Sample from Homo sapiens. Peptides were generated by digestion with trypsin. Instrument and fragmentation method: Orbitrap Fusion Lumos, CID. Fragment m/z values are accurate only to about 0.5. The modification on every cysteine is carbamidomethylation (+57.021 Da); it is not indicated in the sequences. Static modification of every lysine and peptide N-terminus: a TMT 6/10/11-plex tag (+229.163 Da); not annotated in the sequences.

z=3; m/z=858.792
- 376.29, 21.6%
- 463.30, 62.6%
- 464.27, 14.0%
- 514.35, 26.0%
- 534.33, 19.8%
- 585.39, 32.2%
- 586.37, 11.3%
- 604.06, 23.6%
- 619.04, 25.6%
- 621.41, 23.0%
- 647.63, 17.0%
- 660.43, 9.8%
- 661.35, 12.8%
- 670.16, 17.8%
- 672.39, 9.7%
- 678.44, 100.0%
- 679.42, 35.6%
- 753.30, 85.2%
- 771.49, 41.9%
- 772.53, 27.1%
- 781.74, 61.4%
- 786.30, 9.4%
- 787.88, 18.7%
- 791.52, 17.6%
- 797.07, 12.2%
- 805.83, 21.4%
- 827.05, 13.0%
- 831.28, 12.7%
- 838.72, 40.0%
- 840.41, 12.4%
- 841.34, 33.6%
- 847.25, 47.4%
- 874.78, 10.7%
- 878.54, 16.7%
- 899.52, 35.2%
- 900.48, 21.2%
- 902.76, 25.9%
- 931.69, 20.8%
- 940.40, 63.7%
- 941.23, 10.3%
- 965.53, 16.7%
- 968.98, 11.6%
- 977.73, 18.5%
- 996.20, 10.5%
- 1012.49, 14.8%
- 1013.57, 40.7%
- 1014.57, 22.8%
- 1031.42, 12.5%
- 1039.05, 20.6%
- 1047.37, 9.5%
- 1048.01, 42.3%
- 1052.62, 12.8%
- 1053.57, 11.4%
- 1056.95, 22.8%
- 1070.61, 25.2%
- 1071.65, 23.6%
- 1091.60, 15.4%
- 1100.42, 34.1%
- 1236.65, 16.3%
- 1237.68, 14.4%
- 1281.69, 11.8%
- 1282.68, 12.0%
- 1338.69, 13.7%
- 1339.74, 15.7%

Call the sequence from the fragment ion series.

The precursor at m/z 858.792, charge 3+, has a neutral mass of 2573.354 Da.

y ladder, read from the C-terminal end, beginning with water plus a proton (19.018):
y1 376.29: +357.27 = K(+229.16)
y2 463.30: +87.01 = S
y3 534.33: +71.03 = A
y4 621.41: +87.08 = S
y5 678.44: +57.03 = G
y6 791.52: +113.08 = L/I
y7 878.54: +87.02 = S
y8 965.53: +86.99 = S
y9 1052.62: +87.09 = S
y11 1236.65: +184.03 = a gap that could be A + L/I, or P + S
Step from the final y ion to the whole peptide (MH+): 1337.71 = residues left unassigned

Beginning at a proton (1.007), read the b ions from the N-terminus:
b? 514.35: +513.34 = a gap that could be F + H, or H + M(+15.99), or Q + R, after taking off the terminal +229.16
b? 585.39: +71.04 = A
b? 672.39: +87.00 = S
b? 771.49: +99.10 = V
b? 899.52: +128.03 = Q
b? 1013.57: +114.05 = N
b? 1070.61: +57.04 = G
b? 1281.69: +211.08 = a gap that could be N + P
b? 1338.69: +57.00 = G

Combined: [513.34 Da]ASVQNG[211.08 Da]G[184.03 Da]SSSLGSASK. These steps give only the mass of each gap. Read L as L or I.

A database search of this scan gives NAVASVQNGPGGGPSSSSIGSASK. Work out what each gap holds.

513.34 = [TMT6plex]-NAV (calculated 513.311)
211.08 = PGG (calculated 211.096)
184.03 = PS (calculated 184.085)
Peptide mass: 2573.345 Da (calculated).

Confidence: 99%
Fragment assignments: {"376.29": "y1", "463.30": "y2", "464.27": "y2 isotope", "514.35": "b3", "534.33": "y3", "585.39": "b4", "586.37": "b4 isotope", "619.04": "y11(2+)", "621.41": "y4", "647.63": "y12(2+)", "660.43": "y5-H2O", "670.16": "b13(2+)", "672.39": "b5", "678.44": "y5", "679.42": "y5 isotope", "771.49": "b6", "772.53": "b6 isotope", "781.74": "y16(2+)", "791.52": "y6", "838.72": "y17(2+)", "878.54": "y7", "899.52": "b7", "900.48": "b7 isotope", "902.76": "y18(2+)", "965.53": "y8", "977.73": "b20(2+)", "1013.57": "b8", "1014.57": "b8 isotope", "1052.62": "y9", "1070.61": "b9", "1100.42": "b23(2+)", "1236.65": "y11", "1237.68": "y11 isotope", "1281.69": "b12", "1338.69": "b13"}